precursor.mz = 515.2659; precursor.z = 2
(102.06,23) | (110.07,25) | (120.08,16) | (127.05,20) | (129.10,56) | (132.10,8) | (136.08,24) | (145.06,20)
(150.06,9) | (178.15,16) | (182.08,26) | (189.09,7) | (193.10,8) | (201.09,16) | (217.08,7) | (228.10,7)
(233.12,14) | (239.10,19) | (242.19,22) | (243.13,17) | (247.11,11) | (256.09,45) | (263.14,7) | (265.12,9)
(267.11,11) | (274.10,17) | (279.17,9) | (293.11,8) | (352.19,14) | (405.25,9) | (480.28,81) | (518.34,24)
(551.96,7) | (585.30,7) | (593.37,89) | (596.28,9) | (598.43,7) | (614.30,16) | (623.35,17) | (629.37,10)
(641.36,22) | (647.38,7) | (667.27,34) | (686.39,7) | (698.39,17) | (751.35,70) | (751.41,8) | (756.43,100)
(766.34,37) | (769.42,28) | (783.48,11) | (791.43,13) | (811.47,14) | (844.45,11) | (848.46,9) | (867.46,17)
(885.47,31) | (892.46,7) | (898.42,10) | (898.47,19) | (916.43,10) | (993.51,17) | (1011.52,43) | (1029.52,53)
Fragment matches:
182.08 y1
239.10 y2
352.19 y3
480.28 y4
593.37 y5
756.43 y6
885.47 y7
145.06 b2
274.10 b3
791.43 b7
848.46 b8
867.46 y7-H2O
127.05 b2-H2O
256.09 b3-H2O
405.25 internal-YLK
518.34 internal-YLKL
102.06 E immonium
136.08 Y immonium
Best match: GSEYLKLGY
Match confidence: almost certain
Mass error: -0.6 ppm; Share of listed intensity explained: 43%; Bond coverage: 7 of 8; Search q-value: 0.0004; From protein: Eukaryotic translation initiation factor 3 subunit D (EIF3D, O15371); Position in protein: 443-451; Observed mass: 1028.517 Da

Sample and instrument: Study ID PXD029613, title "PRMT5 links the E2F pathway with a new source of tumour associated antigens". The sample under study is from Homo sapiens. The sample: strain: HCT116; material: colon cancer cells. Which protease was used? None; the peptides were measured undigested. The mass spectrometer was Orbitrap Fusion Lumos.